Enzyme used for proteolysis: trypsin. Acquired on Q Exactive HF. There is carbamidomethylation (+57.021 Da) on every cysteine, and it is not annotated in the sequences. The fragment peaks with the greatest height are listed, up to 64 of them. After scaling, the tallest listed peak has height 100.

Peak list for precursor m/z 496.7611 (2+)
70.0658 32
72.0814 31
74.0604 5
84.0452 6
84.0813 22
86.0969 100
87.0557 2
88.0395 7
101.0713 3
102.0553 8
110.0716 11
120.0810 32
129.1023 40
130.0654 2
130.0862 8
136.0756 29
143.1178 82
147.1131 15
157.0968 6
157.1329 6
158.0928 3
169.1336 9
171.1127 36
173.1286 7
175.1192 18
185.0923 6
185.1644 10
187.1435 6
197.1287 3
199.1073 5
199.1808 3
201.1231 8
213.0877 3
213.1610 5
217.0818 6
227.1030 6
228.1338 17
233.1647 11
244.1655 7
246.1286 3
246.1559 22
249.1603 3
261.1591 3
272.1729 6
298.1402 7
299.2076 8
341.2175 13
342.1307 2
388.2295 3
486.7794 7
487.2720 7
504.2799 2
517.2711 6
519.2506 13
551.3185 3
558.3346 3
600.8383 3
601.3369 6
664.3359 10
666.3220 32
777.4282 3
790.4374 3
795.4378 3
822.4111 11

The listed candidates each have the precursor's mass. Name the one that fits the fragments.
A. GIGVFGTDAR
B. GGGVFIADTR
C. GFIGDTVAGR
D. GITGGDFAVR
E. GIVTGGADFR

A.

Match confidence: high, 99%
Fragment annotation:
* 175.1192 = y1
* 246.1559 = y2
* 519.2506 = y5
* 666.3220 = y6
* 822.4111 = y8
* 171.1127 = b2
* 228.1338 = b3
* 158.0928 = y1-NH3
* 143.1178 = a2
* 129.1023 = internal-GV-CO
* 157.0968 = internal-GV
* 217.0818 = internal-TD
* 72.0814 = imm. V
* 74.0604 = imm. T
* 86.0969 = imm. L/I
* 88.0395 = imm. D
* 120.0810 = imm. F